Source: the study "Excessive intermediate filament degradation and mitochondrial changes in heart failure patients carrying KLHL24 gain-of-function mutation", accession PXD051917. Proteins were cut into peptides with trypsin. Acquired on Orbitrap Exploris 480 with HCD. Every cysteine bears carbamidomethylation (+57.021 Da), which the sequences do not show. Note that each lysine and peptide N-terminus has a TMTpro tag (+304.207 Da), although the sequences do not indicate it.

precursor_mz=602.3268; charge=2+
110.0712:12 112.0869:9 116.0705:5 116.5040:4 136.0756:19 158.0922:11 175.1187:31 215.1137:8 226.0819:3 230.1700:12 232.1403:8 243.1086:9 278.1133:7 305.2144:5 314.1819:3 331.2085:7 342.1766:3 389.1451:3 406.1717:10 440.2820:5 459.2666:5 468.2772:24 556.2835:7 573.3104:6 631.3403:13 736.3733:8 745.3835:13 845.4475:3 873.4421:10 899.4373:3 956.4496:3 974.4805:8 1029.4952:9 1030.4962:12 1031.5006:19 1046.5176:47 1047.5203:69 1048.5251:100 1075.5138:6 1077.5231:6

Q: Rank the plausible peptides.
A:
#1 YYNQVGR (confidence 99%)

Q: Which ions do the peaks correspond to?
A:
- 112.0869: immonium R-NH3
- 136.0756: immonium Y
- 158.0922: y1-NH3+
- 175.1187: y1+
- 215.1137: y2-NH3+
- 232.1403: y2+
- 305.2144: whole tag
- 314.1819: y3-NH3+
- 331.2085: y3+
- 342.1766: internal NQV
- 406.1717: internal YNQ
- 440.2820: a1+
- 459.2666: y4+
- 468.2772: b1+
- 556.2835: y5-NH3+
- 573.3104: y5+
- 631.3403: b2+
- 736.3733: y6+
- 745.3835: b3+
- 845.4475: a4+
- 873.4421: b4+